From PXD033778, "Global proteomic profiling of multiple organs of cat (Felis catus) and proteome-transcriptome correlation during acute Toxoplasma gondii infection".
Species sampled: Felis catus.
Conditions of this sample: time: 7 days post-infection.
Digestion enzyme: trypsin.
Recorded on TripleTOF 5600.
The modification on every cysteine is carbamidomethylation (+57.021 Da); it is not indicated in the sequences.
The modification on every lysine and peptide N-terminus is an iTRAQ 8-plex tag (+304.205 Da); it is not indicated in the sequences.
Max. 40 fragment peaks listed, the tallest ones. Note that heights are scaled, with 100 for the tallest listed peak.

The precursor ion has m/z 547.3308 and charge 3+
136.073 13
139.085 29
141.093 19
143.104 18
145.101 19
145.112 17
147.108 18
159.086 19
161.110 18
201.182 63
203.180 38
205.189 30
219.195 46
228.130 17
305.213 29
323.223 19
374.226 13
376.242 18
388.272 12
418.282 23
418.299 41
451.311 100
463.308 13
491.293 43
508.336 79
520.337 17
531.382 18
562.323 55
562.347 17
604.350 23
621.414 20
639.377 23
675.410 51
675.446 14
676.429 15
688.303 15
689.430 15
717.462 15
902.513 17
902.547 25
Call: WAILNVMGK (confident, 99%)
Elemental formula: C62[13C]14H126N18[15N]2O17S; Monoisotopic mass: 1638.9741 Da; Precursor error: -2.1 ppm; Cleavages seen: 7 of 8; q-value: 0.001; From protein: Serine-protein kinase ATM (ATM, A0ABI7XHH9); Position in protein: 1058-1066; Neutral mass: 1638.971 Da; Order not fixed by the main ion series: L4-N5
Marked peaks:
136.073 13 ?
139.085 29 ?
141.093 19 ?
143.104 18 ?
145.101 19 ?
145.112 17 ?
147.108 18 ?
159.086 19 ?
161.110 18 ?
201.182 63 ?
203.180 38 ?
205.189 30 ?
219.195 46 ?
228.130 17 ?
305.213 29 cleaved tag
323.223 19 ?
374.226 13 ?
376.242 18 ?
388.272 12 ?
418.282 23 ?
418.299 41 ?
451.311 100 y1
463.308 13 ?
491.293 43 b1
508.336 79 y2
520.337 17 ?
531.382 18 ?
562.323 55 b2
562.347 17 ?
604.350 23 ?
621.414 20 ?
639.377 23 y3
675.410 51 b3
675.446 14 ?
676.429 15 ?
688.303 15 ?
689.430 15 ?
717.462 15 ?
902.513 17 ?
902.547 25 b5